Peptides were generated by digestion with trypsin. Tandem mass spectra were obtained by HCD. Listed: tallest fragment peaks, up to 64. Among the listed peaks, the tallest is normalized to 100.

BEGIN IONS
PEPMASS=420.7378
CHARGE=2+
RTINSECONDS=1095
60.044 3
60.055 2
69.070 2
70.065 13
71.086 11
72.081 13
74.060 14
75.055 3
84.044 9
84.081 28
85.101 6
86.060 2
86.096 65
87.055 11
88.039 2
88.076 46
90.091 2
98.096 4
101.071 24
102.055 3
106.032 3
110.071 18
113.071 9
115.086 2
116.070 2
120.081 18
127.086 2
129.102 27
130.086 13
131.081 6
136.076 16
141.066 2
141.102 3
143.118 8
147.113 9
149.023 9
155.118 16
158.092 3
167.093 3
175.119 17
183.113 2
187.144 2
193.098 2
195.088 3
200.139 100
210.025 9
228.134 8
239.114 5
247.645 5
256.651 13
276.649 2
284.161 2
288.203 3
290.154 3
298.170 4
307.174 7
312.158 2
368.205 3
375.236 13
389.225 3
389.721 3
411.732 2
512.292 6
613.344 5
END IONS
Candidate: (cam)-GLTHSIR
Certainty: low, 60%
Measured neutral mass: 839.461 Da
Peak identities:
a2	200.139
imm L/I	86.096
imm H	110.071
y1	175.119
imm T	74.060
y4++	256.651
y3	375.236
a1	87.055
b2	228.134
y5++	307.174
y4	512.292
y4-H2O++	247.645
int(TH)	239.114
y5	613.344
y5-H2O++	298.170
y2	288.203
y1-NH3	158.092
imm S	60.044
precursor-H2O++	411.732